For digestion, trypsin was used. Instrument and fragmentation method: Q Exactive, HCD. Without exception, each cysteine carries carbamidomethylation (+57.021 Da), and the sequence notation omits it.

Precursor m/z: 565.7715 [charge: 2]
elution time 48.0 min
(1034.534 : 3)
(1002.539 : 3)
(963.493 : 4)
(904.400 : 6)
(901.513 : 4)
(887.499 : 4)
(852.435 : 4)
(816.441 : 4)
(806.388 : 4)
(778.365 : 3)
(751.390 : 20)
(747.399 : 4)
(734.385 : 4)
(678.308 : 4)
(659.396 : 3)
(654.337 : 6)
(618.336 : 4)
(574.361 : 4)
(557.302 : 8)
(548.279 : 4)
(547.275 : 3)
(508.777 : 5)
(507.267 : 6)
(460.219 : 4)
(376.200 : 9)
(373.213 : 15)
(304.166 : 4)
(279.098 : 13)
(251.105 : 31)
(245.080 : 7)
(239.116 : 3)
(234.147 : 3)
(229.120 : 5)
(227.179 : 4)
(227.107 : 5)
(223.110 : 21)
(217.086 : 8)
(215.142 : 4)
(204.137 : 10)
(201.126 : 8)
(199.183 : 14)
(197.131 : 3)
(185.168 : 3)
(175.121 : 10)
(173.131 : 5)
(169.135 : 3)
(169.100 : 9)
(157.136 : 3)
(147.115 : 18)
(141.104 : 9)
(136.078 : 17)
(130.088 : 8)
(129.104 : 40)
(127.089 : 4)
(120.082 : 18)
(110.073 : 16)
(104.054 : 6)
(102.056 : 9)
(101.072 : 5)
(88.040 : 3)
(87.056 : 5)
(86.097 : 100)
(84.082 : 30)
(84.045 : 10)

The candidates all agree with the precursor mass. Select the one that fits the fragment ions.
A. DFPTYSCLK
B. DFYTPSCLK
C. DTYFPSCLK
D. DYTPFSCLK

Choice D (DYTPFSCLK). Matches (b and y ions) = 2 for A, 2 for B, 5 for C and 7 for D.

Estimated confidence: 0.99
Assignments:
84.082	imm(K-NH3)
86.097	imm(L/I)
88.040	a1
120.082	imm(F)
129.104	y1-H2O
130.088	y1-NH3
136.078	imm(Y)
147.115	y1
251.105	a2
279.098	b2
376.200	y6++
507.267	y4
654.337	y5
751.390	y6
852.435	y7